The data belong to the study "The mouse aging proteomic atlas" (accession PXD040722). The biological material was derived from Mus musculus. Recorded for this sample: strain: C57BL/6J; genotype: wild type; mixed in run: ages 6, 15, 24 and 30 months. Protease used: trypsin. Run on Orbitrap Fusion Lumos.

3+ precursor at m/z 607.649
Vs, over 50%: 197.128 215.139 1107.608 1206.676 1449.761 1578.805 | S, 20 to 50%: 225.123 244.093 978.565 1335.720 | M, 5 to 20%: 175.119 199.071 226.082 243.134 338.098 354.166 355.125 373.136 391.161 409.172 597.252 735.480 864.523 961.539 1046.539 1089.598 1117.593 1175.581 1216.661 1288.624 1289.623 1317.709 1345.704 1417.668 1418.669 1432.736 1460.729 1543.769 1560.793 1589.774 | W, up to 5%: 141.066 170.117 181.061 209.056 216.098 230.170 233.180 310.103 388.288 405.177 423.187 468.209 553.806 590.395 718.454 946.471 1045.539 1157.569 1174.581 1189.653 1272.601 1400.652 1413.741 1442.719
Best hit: ELENEVENEQK(tmtpro)R
P(correct): 0.99
Backbone bonds with an ion: 9 of 11
Observed mass: 1819.925 Da
Ions assigned: 215.139 [a2], 1107.608 [y6], 1206.676 [y7], 1449.761 [y9], 1578.805 [y10], 1335.720 [y8], 978.565 [y5], 225.123 [b2-18], 244.093 [internal EN], 243.134 [b2], 1317.709 [y8-18], 226.082 [internal EN-18], 1089.598 [y6-18], 1432.736 [y9-17], 1560.793 [y10-18], 735.480 [y3], 597.252 [b5-18], 175.119 [y1], 864.523 [y4], 355.125 [internal ENE-18], 354.166 [b3-18], 373.136 [internal ENE], 961.539 [y5-17], 216.098 [internal EN-28], 590.395 [y2-17], 468.209 [b4-18], 1189.653 [y7-17], 718.454 [y3-17]